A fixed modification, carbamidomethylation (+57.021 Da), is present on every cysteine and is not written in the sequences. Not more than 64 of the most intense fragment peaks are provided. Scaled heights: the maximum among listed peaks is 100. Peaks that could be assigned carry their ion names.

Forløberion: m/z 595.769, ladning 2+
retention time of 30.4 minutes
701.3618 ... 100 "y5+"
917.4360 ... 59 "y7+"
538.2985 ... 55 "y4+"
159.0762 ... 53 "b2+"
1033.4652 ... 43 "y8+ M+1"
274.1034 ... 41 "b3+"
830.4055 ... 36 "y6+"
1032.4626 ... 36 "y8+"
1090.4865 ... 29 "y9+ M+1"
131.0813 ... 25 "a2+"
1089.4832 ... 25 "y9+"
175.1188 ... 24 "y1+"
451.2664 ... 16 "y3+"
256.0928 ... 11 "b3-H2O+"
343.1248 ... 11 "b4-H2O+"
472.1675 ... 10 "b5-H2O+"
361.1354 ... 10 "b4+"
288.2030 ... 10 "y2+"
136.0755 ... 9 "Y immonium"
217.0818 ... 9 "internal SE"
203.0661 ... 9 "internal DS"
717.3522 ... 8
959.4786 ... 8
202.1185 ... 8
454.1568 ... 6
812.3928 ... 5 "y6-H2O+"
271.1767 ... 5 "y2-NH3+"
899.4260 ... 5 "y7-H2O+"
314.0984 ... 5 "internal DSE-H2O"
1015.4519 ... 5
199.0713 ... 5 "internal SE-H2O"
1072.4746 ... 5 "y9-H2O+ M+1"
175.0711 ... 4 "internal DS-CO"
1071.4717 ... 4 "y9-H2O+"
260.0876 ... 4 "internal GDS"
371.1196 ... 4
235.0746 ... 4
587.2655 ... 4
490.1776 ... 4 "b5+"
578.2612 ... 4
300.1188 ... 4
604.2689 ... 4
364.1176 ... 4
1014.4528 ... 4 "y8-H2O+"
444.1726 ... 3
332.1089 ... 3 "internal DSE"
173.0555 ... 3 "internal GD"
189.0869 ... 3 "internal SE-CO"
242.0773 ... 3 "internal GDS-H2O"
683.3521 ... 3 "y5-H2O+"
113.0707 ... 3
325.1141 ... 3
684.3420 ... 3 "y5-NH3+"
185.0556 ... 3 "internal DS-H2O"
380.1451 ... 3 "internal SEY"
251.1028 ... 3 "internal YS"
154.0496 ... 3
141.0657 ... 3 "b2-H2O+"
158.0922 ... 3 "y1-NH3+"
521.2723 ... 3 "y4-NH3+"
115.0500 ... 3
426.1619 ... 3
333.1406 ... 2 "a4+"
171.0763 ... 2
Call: TGDSEYSYLR (0.99)
PTMs: none
Elemental formula: C51H75N13O20
Intensity explained: 90%
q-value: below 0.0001

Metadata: The specimen is from Prevotella intermedia ATCC 25611 = DSM 20706. Recorded for this sample: strain: ATCC 25611. enzyme=trypsin. Mass spectrometer: Orbitrap Fusion Lumos.